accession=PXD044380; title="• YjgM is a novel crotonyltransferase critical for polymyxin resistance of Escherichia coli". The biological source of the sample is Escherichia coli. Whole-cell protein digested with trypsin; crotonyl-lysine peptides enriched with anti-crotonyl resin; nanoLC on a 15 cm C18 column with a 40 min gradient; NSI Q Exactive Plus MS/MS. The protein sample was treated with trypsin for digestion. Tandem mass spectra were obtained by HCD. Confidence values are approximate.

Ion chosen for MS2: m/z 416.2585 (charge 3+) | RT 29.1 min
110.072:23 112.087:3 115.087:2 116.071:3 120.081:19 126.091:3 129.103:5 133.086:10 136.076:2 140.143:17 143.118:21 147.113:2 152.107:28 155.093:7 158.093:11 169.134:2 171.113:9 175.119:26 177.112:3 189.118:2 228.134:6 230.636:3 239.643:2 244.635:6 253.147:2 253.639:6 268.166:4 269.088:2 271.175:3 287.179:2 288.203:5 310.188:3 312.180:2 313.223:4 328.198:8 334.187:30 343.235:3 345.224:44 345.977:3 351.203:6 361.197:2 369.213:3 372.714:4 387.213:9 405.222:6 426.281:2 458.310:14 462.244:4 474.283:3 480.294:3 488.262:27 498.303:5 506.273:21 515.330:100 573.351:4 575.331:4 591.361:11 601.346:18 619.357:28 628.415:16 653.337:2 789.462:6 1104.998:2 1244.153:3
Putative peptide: HK(cr)ATLLGLGLR
Estimated probability: 99%
Molecular formula: C57H99N17O14
Precursor mass error: -1.7 ppm
Explained intensity: 74%
Bond coverage: 9 of 10
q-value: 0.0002
Residues the ladder does not order: H1-K2
Marked peaks:
110.072 23 immonium H
112.087 3 immonium R-NH3
115.087 2 none
116.071 3 none
120.081 19 none
126.091 3 none
129.103 5 none
133.086 10 none
136.076 2 none
140.143 17 none
143.118 21 int LG-CO
147.113 2 none
152.107 28 none
155.093 7 none
158.093 11 y1-NH3
169.134 2 none
171.113 9 int LG
175.119 26 y1
177.112 3 none
189.118 2 none
228.134 6 int GLG
230.636 3 none
239.643 2 none
244.635 6 b4-H2O 2+
253.147 2 none
253.639 6 b4 2+
268.166 4 int K(cr)A
269.088 2 none
271.175 3 y2-NH3
287.179 2 none
288.203 5 y2
310.188 3 none
312.180 2 none
313.223 4 none
328.198 8 y3-NH3
334.187 30 b2
343.235 3 none
345.224 44 y3
345.977 3 none
351.203 6 int K(cr)AT-H2O
361.197 2 none
369.213 3 int K(cr)AT
372.714 4 none
387.213 9 b3-H2O
405.222 6 b3
426.281 2 none
458.310 14 y4
462.244 4 none
474.283 3 none
480.294 3 none
488.262 27 b4-H2O
498.303 5 y5-NH3
506.273 21 b4
515.330 100 y5
573.351 4 none
575.331 4 none
591.361 11 a5
601.346 18 b5-H2O
619.357 28 b5
628.415 16 y6
653.337 2 none
789.462 6 b7
1104.998 2 none
1244.153 3 none